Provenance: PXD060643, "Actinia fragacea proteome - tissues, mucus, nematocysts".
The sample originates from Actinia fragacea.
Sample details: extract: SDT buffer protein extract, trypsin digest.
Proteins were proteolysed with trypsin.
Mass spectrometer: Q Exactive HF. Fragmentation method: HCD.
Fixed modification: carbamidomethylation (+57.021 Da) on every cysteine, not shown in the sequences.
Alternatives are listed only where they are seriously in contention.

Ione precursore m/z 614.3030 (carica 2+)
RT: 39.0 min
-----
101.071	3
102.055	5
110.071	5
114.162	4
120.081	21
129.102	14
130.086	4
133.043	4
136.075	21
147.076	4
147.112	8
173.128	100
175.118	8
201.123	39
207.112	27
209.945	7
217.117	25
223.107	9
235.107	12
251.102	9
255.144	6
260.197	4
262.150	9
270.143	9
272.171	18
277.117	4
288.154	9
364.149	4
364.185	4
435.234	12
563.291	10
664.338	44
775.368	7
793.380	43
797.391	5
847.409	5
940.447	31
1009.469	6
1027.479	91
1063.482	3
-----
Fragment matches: 175.12 -> y1 +R; 272.17 -> y2 +P; 435.23 -> y3 +Y; 563.29 -> y4 +Q; 664.34 -> y5 +T; 940.45 -> y7 +FE; 1027.48 -> y8 +S; 201.12 -> b2 +SL; 288.15 -> b3 +S; 255.14 -> y2-NH3; 1009.47 -> y8-H2O; 270.14 -> b3-H2O; 173.13 -> a2; 207.11 -> internal SF-CO; 235.11 -> internal SF; 277.12 -> internal FE; 364.15 -> internal SFE; 101.07 -> Q immonium; 102.06 -> E immonium; 120.08 -> F immonium; 136.08 -> Y immonium
Candidate: SLSFETQYPR
Certainty: near certain, 99%
Also possible: none
Modified residues: none
Precursor error: -1.4 ppm
Share of listed intensity explained: 74%
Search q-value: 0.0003
Protein match: Tropomodulin-1-like (LOC116299878, A0A6P8IEN3)
Order not fixed by the main ion series: S1-L2, F4-E5